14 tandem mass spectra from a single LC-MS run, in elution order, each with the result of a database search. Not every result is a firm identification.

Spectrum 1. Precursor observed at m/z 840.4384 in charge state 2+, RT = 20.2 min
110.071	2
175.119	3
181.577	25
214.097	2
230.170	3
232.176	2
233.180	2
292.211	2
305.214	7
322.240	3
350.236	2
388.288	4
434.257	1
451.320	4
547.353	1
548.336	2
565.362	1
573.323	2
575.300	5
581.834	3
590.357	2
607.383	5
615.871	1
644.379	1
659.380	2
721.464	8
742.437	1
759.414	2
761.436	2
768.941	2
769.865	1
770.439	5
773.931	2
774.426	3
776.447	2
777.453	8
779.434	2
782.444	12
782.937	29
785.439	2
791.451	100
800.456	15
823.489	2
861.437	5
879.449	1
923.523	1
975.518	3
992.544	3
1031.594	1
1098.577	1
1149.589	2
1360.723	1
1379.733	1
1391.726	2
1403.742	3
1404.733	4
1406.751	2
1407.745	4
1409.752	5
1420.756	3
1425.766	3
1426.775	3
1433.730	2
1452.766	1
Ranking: {"(tmtpro)-ERS(ph)SDRNK(tmtpro)": "95%"}
Formula: C53[13C]14H117N18[15N]4O25P | Calculated monoisotopic mass: 1678.8649 Da | Backbone bonds with an ion: 6 of 7 | Stretches of unproven order: S4-D5
Interpreted peaks: 451.320 -> y1+ | 565.362 -> y2+ | 721.464 -> y3+ | 923.523 -> y5+ | 434.257 -> b1+ | 590.357 -> b2+ | 547.353 -> y2-H2O+ | 548.336 -> y2-NH3+ | 992.544 -> y6-H3PO4+ | 659.380 -> b3-H3PO4+ | 861.437 -> b5-H3PO4+ | 791.451 -> p-H3PO4++ | 305.214 -> whole tag

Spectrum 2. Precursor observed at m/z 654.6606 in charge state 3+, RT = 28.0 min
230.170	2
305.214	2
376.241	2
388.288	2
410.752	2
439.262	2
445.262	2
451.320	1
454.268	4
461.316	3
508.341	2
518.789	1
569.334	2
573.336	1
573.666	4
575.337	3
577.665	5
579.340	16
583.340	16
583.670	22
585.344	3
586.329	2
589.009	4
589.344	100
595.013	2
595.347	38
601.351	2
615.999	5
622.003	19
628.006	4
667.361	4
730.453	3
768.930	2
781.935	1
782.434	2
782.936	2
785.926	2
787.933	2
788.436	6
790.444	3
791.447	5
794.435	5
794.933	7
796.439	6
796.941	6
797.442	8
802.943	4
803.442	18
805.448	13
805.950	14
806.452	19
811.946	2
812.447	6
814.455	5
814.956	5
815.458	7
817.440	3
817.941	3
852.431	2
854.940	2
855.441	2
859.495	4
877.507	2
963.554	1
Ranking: {"(tmtpro)-RS(ph)ISESS(ph)RSGK(tmtpro)": "40%", "(tmtpro)-RSIS(ph)ESS(ph)RSGK(tmtpro)": "20%", "(tmtpro)-RS(ph)ISESSRS(ph)GK(tmtpro)": "10%", "(tmtpro)-RSISES(ph)S(ph)RSGK(tmtpro)": "5%"}
Too few site-determining ions to place the modification firmly.
Interpreted peaks (first sequence): 451.320 -> y1+ | 508.341 -> y2+ | 376.241 -> y4++ | 461.316 -> b1+ | 410.752 -> y5-H3PO4++ | 454.268 -> y6-H3PO4++ | 518.789 -> y7-H3PO4++ | 730.453 -> b4-H3PO4+ | 859.495 -> b5-H3PO4+ | 622.003 -> p-H3PO4+++ | 305.214 -> whole tag

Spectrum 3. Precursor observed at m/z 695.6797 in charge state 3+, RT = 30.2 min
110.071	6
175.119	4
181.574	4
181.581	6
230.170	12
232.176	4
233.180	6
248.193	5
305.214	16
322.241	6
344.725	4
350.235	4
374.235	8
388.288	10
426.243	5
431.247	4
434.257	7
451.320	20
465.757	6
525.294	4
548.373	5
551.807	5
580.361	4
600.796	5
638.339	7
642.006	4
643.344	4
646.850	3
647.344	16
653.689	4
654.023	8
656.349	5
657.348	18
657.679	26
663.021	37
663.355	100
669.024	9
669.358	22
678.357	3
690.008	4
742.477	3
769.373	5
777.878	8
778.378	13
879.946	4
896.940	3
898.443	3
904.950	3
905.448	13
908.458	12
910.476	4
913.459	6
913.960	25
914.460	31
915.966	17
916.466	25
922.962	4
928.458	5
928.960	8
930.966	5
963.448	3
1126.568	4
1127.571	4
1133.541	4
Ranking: {"(tmtpro)-ERRDS(ph)FSENEK(tmtpro)": "90%"}
Formula: C72[13C]14H140N21[15N]4O32P | Calculated monoisotopic mass: 2084.0185 Da | Backbone bonds with an ion: 5 of 10 | Stretches of unproven order: R2-D4, S5-F6, S7-N9
Interpreted peaks: 451.320 -> y1+ | 580.361 -> y2+ | 910.476 -> y5+ | 434.257 -> b1+ | 431.247 -> b4++ | 1126.568 -> y7-H3PO4+ | 465.757 -> b5-H3PO4++ | 663.021 -> p-H3PO4+++ | 690.008 -> p-NH3+++ | 305.214 -> whole tag | 1127.571 -> y7-H3PO4+ isotope

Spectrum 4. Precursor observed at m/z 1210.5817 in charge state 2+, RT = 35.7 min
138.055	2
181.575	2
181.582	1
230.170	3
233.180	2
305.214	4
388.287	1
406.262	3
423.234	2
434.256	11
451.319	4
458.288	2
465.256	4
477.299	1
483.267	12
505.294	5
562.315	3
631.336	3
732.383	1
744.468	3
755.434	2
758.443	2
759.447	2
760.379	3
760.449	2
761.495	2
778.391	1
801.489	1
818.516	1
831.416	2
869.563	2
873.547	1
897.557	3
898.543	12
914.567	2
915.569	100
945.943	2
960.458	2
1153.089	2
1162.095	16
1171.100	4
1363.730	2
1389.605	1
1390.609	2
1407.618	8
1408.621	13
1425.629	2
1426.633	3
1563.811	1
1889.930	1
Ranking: {"(tmtpro)-EAGS(ph)EAESSSADPGPGRK(tmtpro)": "45%", "(tmtpro)-EAGSEAES(ph)SSADPGPGRK(tmtpro)": "25%", "(tmtpro)-EAGSEAESS(ph)SADPGPGRK(tmtpro)": "15%", "(tmtpro)-EAGSEAESSS(ph)ADPGPGRK(tmtpro)": "10%"}
Too few site-determining ions to place the modification firmly.
Interpreted peaks (first sequence): 451.319 -> y1+ | 761.495 -> y4+ | 818.516 -> y5+ | 915.569 -> y6+ | 434.256 -> b1+ | 505.294 -> b2+ | 562.315 -> b3+ | 744.468 -> y4-NH3+ | 801.489 -> y5-NH3+ | 898.543 -> y6-NH3+ | 631.336 -> b4-H3PO4+ | 760.379 -> b5-H3PO4+ | 831.416 -> b6-H3PO4+ | 960.458 -> b7-H3PO4+ | 1407.618 -> b12-H3PO4+ | 406.262 -> a1+ | 477.299 -> a2+ | 465.256 -> int(PGPGR) | 305.214 -> whole tag | 1408.621 -> b12-H3PO4+ isotope

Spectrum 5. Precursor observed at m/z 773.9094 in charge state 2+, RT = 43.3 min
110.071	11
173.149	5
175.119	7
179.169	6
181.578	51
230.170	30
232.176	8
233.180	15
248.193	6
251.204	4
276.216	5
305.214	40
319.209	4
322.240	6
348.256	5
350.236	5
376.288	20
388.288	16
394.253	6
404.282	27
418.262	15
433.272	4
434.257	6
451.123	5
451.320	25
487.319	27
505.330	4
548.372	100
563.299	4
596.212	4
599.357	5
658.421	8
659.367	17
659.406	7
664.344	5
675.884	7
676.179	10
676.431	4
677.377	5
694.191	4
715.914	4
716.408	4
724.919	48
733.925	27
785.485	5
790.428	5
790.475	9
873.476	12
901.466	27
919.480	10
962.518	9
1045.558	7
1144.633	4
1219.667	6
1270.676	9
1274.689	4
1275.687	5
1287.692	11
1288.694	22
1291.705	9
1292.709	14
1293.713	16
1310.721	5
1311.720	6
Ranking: {"(tmtpro)-VT(ph)GDNQPK(tmtpro)": "99%"}
Formula: C51[13C]14H110N13[15N]4O23P | Calculated monoisotopic mass: 1545.8049 Da | Backbone bonds with an ion: 6 of 7 | Stretches of unproven order: G3-D4
Interpreted peaks: 451.320 -> y1+ | 548.372 -> y2+ | 676.431 -> y3+ | 790.475 -> y4+ | 962.518 -> y6+ | 404.282 -> b1+ | 658.421 -> y3-H2O+ | 659.406 -> y3-NH3+ | 1045.558 -> y7-H3PO4+ | 487.319 -> b2-H3PO4+ | 659.367 -> b4-H3PO4+ | 901.466 -> b6-H3PO4+ | 376.288 -> a1+ | 724.919 -> p-H3PO4++ | 305.214 -> whole tag

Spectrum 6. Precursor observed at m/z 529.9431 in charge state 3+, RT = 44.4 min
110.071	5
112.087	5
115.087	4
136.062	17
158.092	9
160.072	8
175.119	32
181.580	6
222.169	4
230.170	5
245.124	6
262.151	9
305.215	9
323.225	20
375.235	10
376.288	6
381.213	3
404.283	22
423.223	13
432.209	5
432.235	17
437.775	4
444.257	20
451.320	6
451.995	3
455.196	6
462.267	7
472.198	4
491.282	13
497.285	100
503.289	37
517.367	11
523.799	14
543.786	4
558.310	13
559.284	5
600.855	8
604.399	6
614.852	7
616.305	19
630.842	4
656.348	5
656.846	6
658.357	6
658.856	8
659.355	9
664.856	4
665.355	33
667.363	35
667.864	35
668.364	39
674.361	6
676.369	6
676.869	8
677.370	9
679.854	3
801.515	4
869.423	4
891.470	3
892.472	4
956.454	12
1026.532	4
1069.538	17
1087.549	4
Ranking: {"(tmtpro)-VLSNRGDS(ph)LSR": "99%"}
Formula: C56[13C]7H112N19[15N]2O24P | Calculated monoisotopic mass: 1586.8102 Da | Backbone bonds with an ion: 8 of 10 | Stretches of unproven order: N4-R5, G6-D7
Interpreted peaks: 175.119 -> y1+ | 262.151 -> y2+ | 375.235 -> y3+ | 404.283 -> b1+ | 517.367 -> b2+ | 604.399 -> b3+ | 437.775 -> b5++ | 523.799 -> b7++ | 158.092 -> y1-NH3+ | 245.124 -> y2-NH3+ | 444.257 -> y4-H3PO4+ | 559.284 -> y5-H3PO4+ | 616.305 -> y6-H3PO4+ | 543.786 -> y10-H3PO4++ | 558.310 -> b8-H3PO4++ | 614.852 -> b9-H3PO4++ | 376.288 -> a1+ | 497.285 -> p-H3PO4+++ | 112.087 -> immonium R-NH3 | 305.215 -> whole tag

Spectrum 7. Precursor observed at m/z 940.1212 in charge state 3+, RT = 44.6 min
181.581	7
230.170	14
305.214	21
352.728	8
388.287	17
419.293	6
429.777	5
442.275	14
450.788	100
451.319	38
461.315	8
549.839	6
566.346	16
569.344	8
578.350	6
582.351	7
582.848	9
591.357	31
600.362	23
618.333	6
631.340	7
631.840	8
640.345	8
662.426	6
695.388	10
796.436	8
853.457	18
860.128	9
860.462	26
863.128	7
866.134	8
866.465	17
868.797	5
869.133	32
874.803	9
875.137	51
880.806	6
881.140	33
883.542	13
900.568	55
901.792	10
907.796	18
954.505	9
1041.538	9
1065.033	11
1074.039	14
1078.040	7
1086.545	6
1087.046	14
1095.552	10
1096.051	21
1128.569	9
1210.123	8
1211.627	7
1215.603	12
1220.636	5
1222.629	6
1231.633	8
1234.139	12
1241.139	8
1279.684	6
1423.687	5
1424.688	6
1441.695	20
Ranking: {"(tmtpro)-RSRLT(ph)PTT(ph)PESSSTGTEDK(tmtpro)": "90%"}
Formula: C98[13C]14H192N28[15N]4O47P2 | Calculated monoisotopic mass: 2817.3444 Da | Backbone bonds with an ion: 12 of 18 | Stretches of unproven order: S2-R3, L4-T8, P9-E10
Interpreted peaks: 451.319 -> y1+ | 566.346 -> y2+ | 695.388 -> y3+ | 796.436 -> y4+ | 853.457 -> y5+ | 954.505 -> y6+ | 1041.538 -> y7+ | 1128.569 -> y8+ | 1215.603 -> y9+ | 1441.695 -> y11+ | 461.315 -> b1+ | 352.728 -> b3++ | 1423.687 -> y11-H2O+ | 900.568 -> b5-H3PO4+ | 450.788 -> b5-H3PO4++ | 549.839 -> b7-H3PO4++ | 1279.684 -> b8-H3PO4+ | 640.345 -> b8-H3PO4++ | 305.214 -> whole tag | 1424.688 -> y11-H2O+ isotope

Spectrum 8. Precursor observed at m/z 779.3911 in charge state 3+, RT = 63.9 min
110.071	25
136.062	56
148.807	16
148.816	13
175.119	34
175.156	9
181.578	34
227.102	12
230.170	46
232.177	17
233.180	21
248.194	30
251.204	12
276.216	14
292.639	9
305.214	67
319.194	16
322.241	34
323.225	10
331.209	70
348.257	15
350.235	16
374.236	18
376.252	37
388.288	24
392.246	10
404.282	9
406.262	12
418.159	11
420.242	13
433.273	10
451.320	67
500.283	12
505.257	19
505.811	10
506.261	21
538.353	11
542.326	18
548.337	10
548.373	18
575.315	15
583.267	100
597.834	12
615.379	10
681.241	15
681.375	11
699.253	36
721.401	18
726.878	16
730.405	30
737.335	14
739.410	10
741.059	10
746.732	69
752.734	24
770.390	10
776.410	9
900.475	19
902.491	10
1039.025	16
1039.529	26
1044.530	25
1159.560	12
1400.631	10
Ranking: {"(tmtpro)-TK(tmtpro)GDS(ph)DEEVIQDGVR": "99%"}
Formula: C82[13C]14H161N22[15N]4O38P | Calculated monoisotopic mass: 2335.1554 Da | Backbone bonds with an ion: 6 of 14 | Stretches of unproven order: K2-D4, E7-D12, G13-V14
Interpreted peaks: 175.119 -> y1+ | 331.209 -> y3+ | 1044.530 -> y9+ | 1159.560 -> y10+ | 406.262 -> b1+ | 505.811 -> b4++ | 1400.631 -> y13-H3PO4+ | 597.834 -> b6-H3PO4++ | 726.878 -> b8-H3PO4++ | 776.410 -> b9-H3PO4++ | 746.732 -> p-H3PO4+++ | 305.214 -> whole tag

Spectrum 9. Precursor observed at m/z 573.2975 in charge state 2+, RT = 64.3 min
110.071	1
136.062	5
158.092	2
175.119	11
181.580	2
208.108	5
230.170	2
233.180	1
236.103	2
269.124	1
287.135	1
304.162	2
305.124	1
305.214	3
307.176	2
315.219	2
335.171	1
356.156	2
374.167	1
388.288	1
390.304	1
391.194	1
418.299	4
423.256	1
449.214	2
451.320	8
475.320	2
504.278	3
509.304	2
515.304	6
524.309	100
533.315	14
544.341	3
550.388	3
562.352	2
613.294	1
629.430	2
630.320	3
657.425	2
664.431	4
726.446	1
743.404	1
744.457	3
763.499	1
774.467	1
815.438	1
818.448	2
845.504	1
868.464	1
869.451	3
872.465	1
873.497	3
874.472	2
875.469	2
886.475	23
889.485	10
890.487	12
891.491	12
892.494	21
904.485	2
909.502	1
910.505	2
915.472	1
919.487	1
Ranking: {"(tmtpro)-LGS(ph)LSER": "95%"}
Formula: C39[13C]7H82N11[15N]2O18P | Calculated monoisotopic mass: 1144.5814 Da | Backbone bonds with an ion: 6 of 6 | Stretches of unproven order: none
Interpreted peaks: 175.119 -> y1+ | 304.162 -> y2+ | 391.194 -> y3+ | 504.278 -> y4+ | 418.299 -> b1+ | 475.320 -> b2+ | 158.092 -> y1-NH3+ | 287.135 -> y2-NH3+ | 374.167 -> y3-NH3+ | 630.320 -> y6-H3PO4+ | 544.341 -> b3-H3PO4+ | 657.425 -> b4-H3PO4+ | 744.457 -> b5-H3PO4+ | 873.497 -> b6-H3PO4+ | 390.304 -> a1+ | 524.309 -> p-H3PO4++ | 305.214 -> whole tag

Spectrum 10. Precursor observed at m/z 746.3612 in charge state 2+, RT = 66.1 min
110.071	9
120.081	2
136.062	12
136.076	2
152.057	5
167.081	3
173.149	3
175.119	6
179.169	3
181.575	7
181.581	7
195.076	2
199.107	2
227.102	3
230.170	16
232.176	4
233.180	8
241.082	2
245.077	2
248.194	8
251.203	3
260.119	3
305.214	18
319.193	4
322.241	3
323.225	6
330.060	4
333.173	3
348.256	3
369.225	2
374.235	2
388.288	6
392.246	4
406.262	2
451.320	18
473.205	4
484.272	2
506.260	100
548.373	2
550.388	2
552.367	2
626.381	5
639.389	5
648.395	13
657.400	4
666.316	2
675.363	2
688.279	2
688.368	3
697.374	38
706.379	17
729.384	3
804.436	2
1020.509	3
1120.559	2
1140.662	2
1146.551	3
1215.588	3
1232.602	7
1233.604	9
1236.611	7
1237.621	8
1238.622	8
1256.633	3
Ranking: {"(tmtpro)-S(ph)SETFGPAGVR": "75%", "(tmtpro)-SS(ph)ETFGPAGVR": "15%"}
Too few site-determining ions to place the modification firmly.
Interpreted peaks (first sequence): 175.119 -> y1+ | 804.436 -> y8+ | 1020.509 -> y10+ | 688.279 -> b3+ | 1120.559 -> b9-H3PO4+ | 697.374 -> p-H3PO4++ | 120.081 -> immonium F | 305.214 -> whole tag

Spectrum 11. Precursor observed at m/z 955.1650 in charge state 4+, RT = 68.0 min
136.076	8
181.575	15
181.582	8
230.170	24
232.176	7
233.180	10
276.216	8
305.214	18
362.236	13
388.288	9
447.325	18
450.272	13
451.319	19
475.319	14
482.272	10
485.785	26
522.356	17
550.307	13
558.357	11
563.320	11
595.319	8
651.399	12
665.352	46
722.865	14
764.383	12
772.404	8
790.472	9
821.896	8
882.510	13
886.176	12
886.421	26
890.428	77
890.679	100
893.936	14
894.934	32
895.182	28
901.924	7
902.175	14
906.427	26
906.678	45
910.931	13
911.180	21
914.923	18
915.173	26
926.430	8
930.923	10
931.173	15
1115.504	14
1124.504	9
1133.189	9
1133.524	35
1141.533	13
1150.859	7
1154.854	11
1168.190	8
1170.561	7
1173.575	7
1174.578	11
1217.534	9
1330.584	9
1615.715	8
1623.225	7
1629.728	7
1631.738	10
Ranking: {"(tmtpro)-GLM(ox)AGGRPEGQYS(ph)EDEDT(ph)DTEEYREAK(tmtpro)": "50%", "(tmtpro)-GLM(ox)AGGRPEGQY(ph)SEDEDT(ph)DTEEYREAK(tmtpro)": "45%"}
Too few site-determining ions to place the modification firmly.
Interpreted peaks (first sequence): 451.319 -> y1+ | 522.356 -> y2+ | 651.399 -> y3+ | 485.785 -> y5++ | 550.307 -> y6++ | 665.352 -> y8++ | 722.865 -> y9++ | 362.236 -> b1+ | 475.319 -> b2+ | 482.272 -> b7++ | 595.319 -> b9++ | 790.472 -> y4-NH3+ | 764.383 -> y10-H3PO4++ | 821.896 -> y11-H3PO4++ | 886.421 -> y12-H3PO4++ | 558.357 -> b3-CH4SO+ | 447.325 -> a2+ | 136.076 -> immonium Y | 305.214 -> whole tag

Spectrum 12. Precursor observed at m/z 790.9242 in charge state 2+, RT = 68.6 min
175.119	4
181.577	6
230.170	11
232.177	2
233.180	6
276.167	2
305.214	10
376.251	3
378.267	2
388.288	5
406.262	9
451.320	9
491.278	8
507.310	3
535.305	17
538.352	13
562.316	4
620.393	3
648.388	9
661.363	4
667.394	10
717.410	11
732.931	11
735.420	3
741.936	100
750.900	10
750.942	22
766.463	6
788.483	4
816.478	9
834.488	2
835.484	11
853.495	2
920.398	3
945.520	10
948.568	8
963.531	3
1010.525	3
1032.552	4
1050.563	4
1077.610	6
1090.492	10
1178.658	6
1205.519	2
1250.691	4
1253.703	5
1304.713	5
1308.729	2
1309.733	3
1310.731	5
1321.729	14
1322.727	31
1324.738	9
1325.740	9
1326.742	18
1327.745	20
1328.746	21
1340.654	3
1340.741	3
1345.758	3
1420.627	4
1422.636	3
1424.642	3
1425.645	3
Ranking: {"(tmtpro)-TEIS(ph)VESK(tmtpro)": "99%"}
Formula: C53[13C]14H116N11[15N]4O25P | Calculated monoisotopic mass: 1579.8356 Da | Backbone bonds with an ion: 7 of 7 | Stretches of unproven order: none
Interpreted peaks: 451.320 -> y1+ | 538.352 -> y2+ | 667.394 -> y3+ | 766.463 -> y4+ | 406.262 -> b1+ | 535.305 -> b2+ | 648.388 -> b3+ | 835.484 -> y5-H3PO4+ | 948.568 -> y6-H3PO4+ | 1077.610 -> y7-H3PO4+ | 717.410 -> b4-H3PO4+ | 816.478 -> b5-H3PO4+ | 945.520 -> b6-H3PO4+ | 1032.552 -> b7-H3PO4+ | 378.267 -> a1+ | 507.310 -> a2+ | 620.393 -> a3+ | 741.936 -> p-H3PO4++ | 305.214 -> whole tag

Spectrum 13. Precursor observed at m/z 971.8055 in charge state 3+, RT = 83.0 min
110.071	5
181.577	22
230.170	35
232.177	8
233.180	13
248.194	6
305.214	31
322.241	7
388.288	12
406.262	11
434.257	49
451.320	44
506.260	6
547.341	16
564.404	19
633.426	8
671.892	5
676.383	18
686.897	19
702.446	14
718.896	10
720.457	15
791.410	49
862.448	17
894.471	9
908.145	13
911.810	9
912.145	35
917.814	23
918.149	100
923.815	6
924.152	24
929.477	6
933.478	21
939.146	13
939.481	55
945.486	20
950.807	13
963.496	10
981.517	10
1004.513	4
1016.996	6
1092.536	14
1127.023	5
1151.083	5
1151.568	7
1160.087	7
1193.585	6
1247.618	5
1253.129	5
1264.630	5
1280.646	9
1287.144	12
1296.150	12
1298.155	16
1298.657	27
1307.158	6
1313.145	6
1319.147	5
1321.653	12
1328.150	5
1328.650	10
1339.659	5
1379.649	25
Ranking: {"(tmtpro)-ELEDATETADAM(ox)NREVSS(ph)LK(tmtpro)": "80%", "(tmtpro)-ELEDATETADAM(ox)NREVS(ph)SLK(tmtpro)": "15%"}
Too few site-determining ions to place the modification firmly.
Interpreted peaks (first sequence): 451.320 -> y1+ | 564.404 -> y2+ | 434.257 -> b1+ | 547.341 -> b2+ | 676.383 -> b3+ | 791.410 -> b4+ | 862.448 -> b5+ | 963.496 -> b6+ | 1092.536 -> b7+ | 1193.585 -> b8+ | 1264.630 -> b9+ | 1379.649 -> b10+ | 633.426 -> y3-H3PO4+ | 720.457 -> y4-H3PO4+ | 718.896 -> y10-H3PO4++ | 945.486 -> b6-H2O+ | 406.262 -> a1+ | 939.146 -> p-H3PO4+++ | 305.214 -> whole tag

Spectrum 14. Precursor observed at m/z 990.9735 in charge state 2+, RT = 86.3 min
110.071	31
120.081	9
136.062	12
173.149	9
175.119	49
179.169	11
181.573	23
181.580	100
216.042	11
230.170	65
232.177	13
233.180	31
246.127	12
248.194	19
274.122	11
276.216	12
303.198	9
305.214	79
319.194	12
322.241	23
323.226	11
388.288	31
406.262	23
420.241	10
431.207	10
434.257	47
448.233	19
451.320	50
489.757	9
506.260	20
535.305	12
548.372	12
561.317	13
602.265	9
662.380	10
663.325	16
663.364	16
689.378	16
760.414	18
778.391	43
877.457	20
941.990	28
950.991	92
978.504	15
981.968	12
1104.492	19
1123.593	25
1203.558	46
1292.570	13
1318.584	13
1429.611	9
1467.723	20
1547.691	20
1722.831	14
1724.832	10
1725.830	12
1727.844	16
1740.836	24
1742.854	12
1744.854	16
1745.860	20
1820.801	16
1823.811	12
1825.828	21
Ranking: {"(tmtpro)-ETQDVTY(ph)AQLC(cam)IR": "99%"}
Formula: C75[13C]7H135N20[15N]2O30PS | Calculated monoisotopic mass: 1979.9348 Da | Backbone bonds with an ion: 11 of 12 | Stretches of unproven order: C11-I12
Interpreted peaks: 175.119 -> y1+ | 448.233 -> y3+ | 561.317 -> y4+ | 689.378 -> y5+ | 760.414 -> y6+ | 1104.492 -> y8+ | 1203.558 -> y9+ | 1318.584 -> y10+ | 1547.691 -> y12+ | 434.257 -> b1+ | 535.305 -> b2+ | 663.364 -> b3+ | 778.391 -> b4+ | 877.457 -> b5+ | 978.504 -> b6+ | 1292.570 -> b8+ | 431.207 -> y3-NH3+ | 1429.611 -> y11-NH3+ | 406.262 -> a1+ | 941.990 -> p-H3PO4++ | 981.968 -> p-H2O++ | 216.042 -> immonium Y(ph) | 305.214 -> whole tag

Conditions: Sample species: Mus musculus. The study asks how the Parkinson's disease-linked LRRK2 G2019S variant, and a kinase-dead D1994A mutant, change LRRK2 substrate phosphorylation in mouse bone marrow-derived macrophages after lysosomal damage. Wild-type and mutant macrophages, untreated or treated with LLOMe, were compared by TMTpro 16-plex proteomics and phosphoproteomics with four replicates per condition. Experimental condition: material: bone marrow-derived macrophages. For digestion, trypsin was used. Mass spectrometer Orbitrap Eclipse, fragmentation HCD.